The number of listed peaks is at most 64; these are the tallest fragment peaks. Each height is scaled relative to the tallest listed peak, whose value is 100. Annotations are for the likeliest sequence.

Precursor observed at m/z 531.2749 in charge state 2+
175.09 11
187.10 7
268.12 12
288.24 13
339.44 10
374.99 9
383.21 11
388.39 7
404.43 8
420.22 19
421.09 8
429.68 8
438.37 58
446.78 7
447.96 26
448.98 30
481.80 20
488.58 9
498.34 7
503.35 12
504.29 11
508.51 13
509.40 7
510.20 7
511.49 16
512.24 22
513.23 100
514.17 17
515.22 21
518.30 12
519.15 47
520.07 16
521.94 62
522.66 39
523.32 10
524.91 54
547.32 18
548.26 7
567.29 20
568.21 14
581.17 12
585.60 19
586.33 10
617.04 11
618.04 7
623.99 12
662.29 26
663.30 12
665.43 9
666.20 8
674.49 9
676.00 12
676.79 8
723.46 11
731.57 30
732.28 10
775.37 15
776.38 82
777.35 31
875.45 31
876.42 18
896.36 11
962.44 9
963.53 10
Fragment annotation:
y1 175.09
y2 288.24
y4 547.32
y5 662.29
y6 776.38
y7 875.45
y7^2+ 438.37
y8 962.44
y8^2+ 481.80
b2 187.10
b5 515.22
b3-H2O 268.12
b4-NH3 383.21
b5-NH3 498.34
p-H2O^2+ 521.94
y4 isotope 548.26
y5 isotope 663.30
y6 isotope 777.35
y7 isotope 876.42
Match: VSVNDC[+57.0215]VLR
Probability correct: 99%
Modifications: carbamidomethylation on C6 | Calculated mass: 1060.5335 Da | Precursor error: +1.6 ppm | Matched intensity: 37% | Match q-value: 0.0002 | Neutral mass: 1060.535 Da | Order taken from the database: C6-V7

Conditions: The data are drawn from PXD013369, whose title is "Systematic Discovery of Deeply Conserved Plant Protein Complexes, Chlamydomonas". The sample was taken from Chlamydomonas reinhardtii. Digestion was done with trypsin. Fragment masses are of low resolution, good to about 0.5 m/z.